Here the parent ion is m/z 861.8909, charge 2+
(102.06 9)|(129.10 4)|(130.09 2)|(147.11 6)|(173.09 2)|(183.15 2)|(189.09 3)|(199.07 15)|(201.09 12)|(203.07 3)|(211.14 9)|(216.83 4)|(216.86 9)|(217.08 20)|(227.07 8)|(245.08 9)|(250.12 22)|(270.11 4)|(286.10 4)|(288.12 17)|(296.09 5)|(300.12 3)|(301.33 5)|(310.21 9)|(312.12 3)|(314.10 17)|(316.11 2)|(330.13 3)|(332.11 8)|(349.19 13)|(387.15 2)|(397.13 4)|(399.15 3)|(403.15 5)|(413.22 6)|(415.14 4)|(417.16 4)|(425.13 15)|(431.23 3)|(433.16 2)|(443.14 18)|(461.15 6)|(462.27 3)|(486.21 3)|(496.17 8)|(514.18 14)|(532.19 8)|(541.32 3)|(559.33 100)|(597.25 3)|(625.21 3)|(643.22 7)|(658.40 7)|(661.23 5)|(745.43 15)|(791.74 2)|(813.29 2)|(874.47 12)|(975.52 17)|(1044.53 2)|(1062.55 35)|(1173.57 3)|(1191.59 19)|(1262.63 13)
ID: EDSEAESTESVPLVCK
ID confidence: 0.99
PTMs: none | Formula: C70H115N17O31S | Explained intensity: 83% | Backbone bonds with an ion: 14 of 15 | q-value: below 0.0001 | Protein match: Metabotropic glycine receptor (Gpr158, Q8C419) | Location: 863-878 | Measured neutral mass: 1721.767 Da | Residues the ladder does not order: E1-D2
Interpreted peaks:
559.33  y5
1062.55  y10
250.12  y2
217.08  a2
1191.59  y11
443.14  b4-H2O
975.52  y9
288.12  SEA internal
314.10  b3-H2O
745.43  y7
514.18  b5-H2O
1262.63  y12
349.19  y3
874.47  y8
201.09  EA internal
245.08  b2
211.14  PL internal
102.06  a1
310.21  VPL internal
532.19  b5
332.11  b3
227.07  b2-H2O
658.40  y6
643.22  b6-H2O
461.15  b4
147.11  y1
413.22  PLVC internal
403.15  DSEA internal
661.23  b6
129.10  y1-H2O
270.11  SEA-H2O internal
417.16  SEAE internal
462.27  y4
189.09  ST internal
1173.57  y11-H2O
330.13  EAE internal
312.12  EAE-H2O internal
203.07  DS internal
130.09  y1-NH3
1044.53  y10-H2O
183.15  PL-CO internal
173.09  EA-CO internal
433.16  a4

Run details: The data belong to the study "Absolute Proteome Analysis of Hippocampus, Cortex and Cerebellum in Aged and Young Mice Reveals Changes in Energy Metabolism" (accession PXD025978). The sample originates from Mus musculus. The peptides come from proteins digested with trypsin. The instrument was Q Exactive HF, and the fragmentation method was HCD.